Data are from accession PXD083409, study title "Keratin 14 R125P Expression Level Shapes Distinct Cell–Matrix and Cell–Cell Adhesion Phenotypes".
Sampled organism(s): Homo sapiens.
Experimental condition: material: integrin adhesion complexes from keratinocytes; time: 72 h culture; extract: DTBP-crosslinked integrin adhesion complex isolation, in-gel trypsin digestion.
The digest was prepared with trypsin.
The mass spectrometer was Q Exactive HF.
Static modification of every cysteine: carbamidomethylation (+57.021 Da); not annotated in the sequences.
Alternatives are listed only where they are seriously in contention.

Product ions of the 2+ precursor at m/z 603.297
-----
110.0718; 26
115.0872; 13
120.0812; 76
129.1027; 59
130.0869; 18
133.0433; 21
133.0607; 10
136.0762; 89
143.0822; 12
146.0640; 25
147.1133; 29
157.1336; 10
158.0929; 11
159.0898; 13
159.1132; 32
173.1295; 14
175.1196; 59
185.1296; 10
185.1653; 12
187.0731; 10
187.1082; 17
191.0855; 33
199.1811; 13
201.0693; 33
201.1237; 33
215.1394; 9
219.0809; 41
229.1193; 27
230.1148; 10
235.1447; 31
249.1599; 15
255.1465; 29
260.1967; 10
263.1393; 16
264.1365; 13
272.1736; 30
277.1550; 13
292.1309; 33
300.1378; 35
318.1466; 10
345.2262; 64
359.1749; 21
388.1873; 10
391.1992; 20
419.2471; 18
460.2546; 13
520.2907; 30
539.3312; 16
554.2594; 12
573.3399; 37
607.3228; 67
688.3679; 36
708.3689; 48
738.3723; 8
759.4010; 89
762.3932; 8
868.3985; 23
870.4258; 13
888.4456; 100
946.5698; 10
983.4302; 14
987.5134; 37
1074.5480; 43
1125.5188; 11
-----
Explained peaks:
ion	m/z
y(1) +R	175.12
y(3) +GL	345.23
y(4) +N[+0.9840]	460.25
y(5) +I	573.34
y(6) +D	688.37
y(7) +A	759.40
y(8) +E	888.45
y(9) +V	987.51
y(10) +S	1074.55
b(2) +MS	219.08
b(3) +V	318.15
y(1)-NH3	158.09
y(8)-H2O	870.43
b(2)-H2O	201.07
b(3)-H2O	300.14
a(2)	191.09
Ranking:
1) MSVEADIN[+0.9840]GLR: 0.99
Modified residues: deamidation on N8
Molecular formula: C49H84N14O19S
Calculated monoisotopic mass: 1204.5758 Da
Cleavages seen: 9 of 10
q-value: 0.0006
Neutral mass: 1204.579 Da
Order not shown by the fragments: G9-L10